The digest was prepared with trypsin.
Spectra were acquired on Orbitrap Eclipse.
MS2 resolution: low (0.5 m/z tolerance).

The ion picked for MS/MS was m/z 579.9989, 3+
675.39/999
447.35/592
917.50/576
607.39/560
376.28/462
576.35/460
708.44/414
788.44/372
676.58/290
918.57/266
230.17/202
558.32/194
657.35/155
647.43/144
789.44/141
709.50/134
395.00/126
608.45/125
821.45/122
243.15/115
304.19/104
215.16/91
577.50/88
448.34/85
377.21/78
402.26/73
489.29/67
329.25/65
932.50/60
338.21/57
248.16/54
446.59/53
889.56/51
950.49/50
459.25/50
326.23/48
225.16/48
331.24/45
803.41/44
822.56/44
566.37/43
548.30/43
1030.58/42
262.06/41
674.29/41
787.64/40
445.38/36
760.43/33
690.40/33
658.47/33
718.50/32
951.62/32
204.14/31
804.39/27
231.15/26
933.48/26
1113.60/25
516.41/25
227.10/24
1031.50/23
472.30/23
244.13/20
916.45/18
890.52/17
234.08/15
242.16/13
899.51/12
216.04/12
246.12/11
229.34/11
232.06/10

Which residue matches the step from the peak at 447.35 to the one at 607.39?
The interval measures 160.04 and matches cysteine (C) with carbamidomethylation, residue mass 160.03.

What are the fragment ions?
| m/z | ion |
|---|---|
| 376.28 | y1 |
| 447.35 | y2 |
| 607.39 | y3 |
| 304.19 | y3++ |
| 708.44 | y4 |
| 821.45 | y5 |
| 950.49 | y6 |
| 331.24 | b1 |
| 402.26 | b2 |
| 489.29 | b3 |
| 576.35 | b4 |
| 675.39 | b5 |
| 788.44 | b6 |
| 395.00 | b6++ |
| 917.50 | b7 |
| 459.25 | b7++ |
| 1030.58 | b8 |
| 566.37 | b9++ |
| 690.40 | y4-H2O |
| 803.41 | y5-H2O |
| 932.50 | y6-H2O |
| 558.32 | b4-H2O |
| 657.35 | b5-H2O |
| 1113.60 | b9-H2O |
| 548.30 | a4 |
| 647.43 | a5 |
| 377.21 | y1 isotope |
| 448.34 | y2 isotope |
| 577.50 | b4 isotope |
| 608.45 | y3 isotope |
| 658.47 | b5-H2O isotope |
| 676.58 | b5 isotope |
| 709.50 | y4 isotope |
| 789.44 | b6 isotope |
| 804.39 | y5-H2O isotope |
| 822.56 | y5 isotope |
| 918.57 | b7 isotope |
| 951.62 | y6 isotope |
| 1031.50 | b8 isotope |

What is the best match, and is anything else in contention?
[TMT6plex]-TASSVIELTC[Carbamidomethyl]AK[TMT6plex]
Conf.: very strong, 99%
Other contenders: n/a